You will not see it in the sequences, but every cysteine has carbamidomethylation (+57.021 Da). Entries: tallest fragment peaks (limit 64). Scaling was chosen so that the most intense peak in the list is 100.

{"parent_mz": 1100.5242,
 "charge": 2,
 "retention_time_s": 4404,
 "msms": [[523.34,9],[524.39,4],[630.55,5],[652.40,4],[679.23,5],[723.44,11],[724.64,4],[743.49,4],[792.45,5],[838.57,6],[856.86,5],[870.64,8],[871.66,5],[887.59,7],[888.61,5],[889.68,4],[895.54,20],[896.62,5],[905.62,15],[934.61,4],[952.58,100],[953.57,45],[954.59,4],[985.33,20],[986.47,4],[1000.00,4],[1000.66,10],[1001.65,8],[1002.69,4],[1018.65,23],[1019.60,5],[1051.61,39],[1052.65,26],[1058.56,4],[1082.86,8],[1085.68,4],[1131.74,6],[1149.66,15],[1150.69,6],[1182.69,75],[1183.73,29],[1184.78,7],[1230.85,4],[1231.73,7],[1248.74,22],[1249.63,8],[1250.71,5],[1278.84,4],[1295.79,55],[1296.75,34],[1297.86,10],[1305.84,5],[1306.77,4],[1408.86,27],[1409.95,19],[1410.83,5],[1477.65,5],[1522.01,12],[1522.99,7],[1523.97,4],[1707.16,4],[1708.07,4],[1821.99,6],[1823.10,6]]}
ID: ACFN(deam)GQLLLMVGGDAETFQK
Reliability: 0.90
Other possibilities: ACFNGQ(deam)LLLMVGGDAETFQK - 0.05
Positional isomers that this scan does not fully resolve.
Precursor mass error: -0.1 ppm
Bond coverage: 12 of 19
Protein match: Dehydrogenase-like protein (Tb03.27F10.410, Q57WY0)
Taxon: Trypanosoma brucei
Measured neutral mass: 2199.034 Da
Peak labels (top candidate): {"523.34": "y4 or a5", "652.40": "y5", "723.44": "y6", "792.45": "b7", "838.57": "y7", "887.59": "b8-H2O", "895.54": "y8", "896.62": "y8 isotope", "905.62": "b8", "934.61": "y9-H2O", "952.58": "y9", "953.57": "y9 isotope", "985.33": "y18 2+", "1000.66": "b9-H2O", "1018.65": "b9", "1019.60": "b9 isotope", "1051.61": "y10", "1052.65": "y10 isotope", "1131.74": "b10-H2O", "1149.66": "b10", "1150.69": "b10 isotope", "1182.69": "y11", "1183.73": "y11 isotope", "1230.85": "b11-H2O", "1231.73": "b11-NH3", "1248.74": "b11", "1249.63": "b11 isotope", "1278.84": "y12-NH3", "1295.79": "y12", "1296.75": "y12 isotope", "1305.84": "b12", "1306.77": "b12 isotope", "1408.86": "y13", "1409.95": "y13 isotope", "1522.01": "y14", "1522.99": "y14 isotope", "1821.99": "y17", "1823.10": "y17 isotope"}

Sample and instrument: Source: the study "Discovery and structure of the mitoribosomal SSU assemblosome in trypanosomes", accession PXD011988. Organism(s): Trypanosoma brucei brucei TREU927. Conditions of this sample: strain: TREU927; material: affinity-purified mitoribosomal small subunit assembly intermediate. For digestion, trypsin was used. Instrument: LTQ Orbitrap Elite. Expect fragment mass errors of up to 0.5 m/z.